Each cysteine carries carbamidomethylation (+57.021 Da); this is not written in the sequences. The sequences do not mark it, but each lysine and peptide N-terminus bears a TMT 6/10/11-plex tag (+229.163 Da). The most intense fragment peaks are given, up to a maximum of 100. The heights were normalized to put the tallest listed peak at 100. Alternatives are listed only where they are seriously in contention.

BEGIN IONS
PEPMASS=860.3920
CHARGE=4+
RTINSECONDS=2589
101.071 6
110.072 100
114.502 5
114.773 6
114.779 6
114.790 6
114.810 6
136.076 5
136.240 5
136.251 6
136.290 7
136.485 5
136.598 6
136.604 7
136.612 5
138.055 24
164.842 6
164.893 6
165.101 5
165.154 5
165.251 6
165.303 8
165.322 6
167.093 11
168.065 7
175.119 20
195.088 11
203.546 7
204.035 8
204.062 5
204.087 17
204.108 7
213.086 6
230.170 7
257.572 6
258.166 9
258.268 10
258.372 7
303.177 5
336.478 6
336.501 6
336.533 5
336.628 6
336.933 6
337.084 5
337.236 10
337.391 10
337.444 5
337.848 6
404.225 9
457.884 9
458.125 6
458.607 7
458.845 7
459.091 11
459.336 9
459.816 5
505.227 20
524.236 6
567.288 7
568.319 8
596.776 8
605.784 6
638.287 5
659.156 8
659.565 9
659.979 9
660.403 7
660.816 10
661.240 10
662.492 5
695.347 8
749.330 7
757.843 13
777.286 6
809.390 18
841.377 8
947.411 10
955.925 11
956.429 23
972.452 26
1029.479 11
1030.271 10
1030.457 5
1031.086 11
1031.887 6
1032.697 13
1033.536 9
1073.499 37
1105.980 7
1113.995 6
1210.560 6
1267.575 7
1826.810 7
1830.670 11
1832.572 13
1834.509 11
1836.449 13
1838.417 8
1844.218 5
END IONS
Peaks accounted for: 101.07: imm(Q) | 110.07: imm(H) | 136.08: imm(Y) | 175.12: y1 | 230.17: whole tag | 303.18: y2 | 404.23: y3 | 505.23: b2 | 567.29: y4 | 596.78: y9-18^2 | 605.78: y9^2 | 638.29: b15^3 | 695.35: y5 | 809.39: y6 | 972.45: y7 | 1073.50: y8 | 1210.56: y9 | 1267.58: y10
Plausible peptides: {"CDNCRRPGAAEPSPDGTTGHTYNQYTQR": "highly likely"}
Modifications: only the fixed ones; Formula: C137[13C]4H217N46[15N]O50S2; Calculated mass: 3437.5428 Da; Backbone bonds with an ion: 12 of 27; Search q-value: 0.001; Protein: Fibronectin (Fn1, P11276); Species: Mus musculus

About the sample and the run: The biological source of the sample is Mus musculus. Sample conditions: material: primary lung fibroblasts; tmt channels: control, hypoosmotic, hyperosmotic, low temperature, high temperature (duplicates) mixed in one run. The digest was prepared with trypsin. Data were collected with HCD fragmentation on Q Exactive.